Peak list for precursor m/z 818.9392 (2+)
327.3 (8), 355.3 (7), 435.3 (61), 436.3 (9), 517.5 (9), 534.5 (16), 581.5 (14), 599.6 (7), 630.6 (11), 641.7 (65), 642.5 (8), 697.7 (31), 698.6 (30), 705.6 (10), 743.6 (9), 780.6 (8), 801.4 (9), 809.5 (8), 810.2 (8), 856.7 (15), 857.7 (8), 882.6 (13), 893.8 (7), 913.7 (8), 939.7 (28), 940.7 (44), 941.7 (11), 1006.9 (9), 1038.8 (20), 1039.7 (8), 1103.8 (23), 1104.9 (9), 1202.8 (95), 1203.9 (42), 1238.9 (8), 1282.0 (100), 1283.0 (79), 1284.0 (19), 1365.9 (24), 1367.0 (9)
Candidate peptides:
1. [+42.0106]-AATVTIVGNAYVYPR (99%)
Monoisotopic mass: 1635.8621 Da | Share of listed intensity explained: 52% | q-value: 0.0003 | From protein: DUF5077 domain-containing protein (SELMODRAFT_441509, D8RK59) | Observed mass: 1635.864 Da | Order not shown by the fragments: A1-I6, N9-A10, P14-R15
Peaks accounted for: [(435.3, "y3"), (534.5, "y4"), (697.7, "y5"), (882.6, "y7"), (939.7, "y8"), (1038.8, "y9"), (599.6, "b6"), (940.7, "b10"), (1103.8, "b11"), (1202.8, "b12"), (1365.9, "b13"), (517.5, "y4-NH3"), (581.5, "b6-H2O"), (436.3, "y3 iso1"), (941.7, "b10 iso1"), (1039.7, "y9 iso1"), (1104.9, "b11 iso1"), (1203.9, "b12 iso1"), (1367.0, "b13 iso1")]

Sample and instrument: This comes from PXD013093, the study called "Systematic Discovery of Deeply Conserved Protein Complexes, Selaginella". The analysed material came from Selaginella moellendorffii. Sample details: run type: fraction series; material: green tissue; extract: native protein extract, size exclusion chromatography; fraction: SEC fraction 30. Cleavage enzyme: trypsin. Spectra from Orbitrap Fusion Lumos. Expect fragment mass errors of up to 0.5 m/z.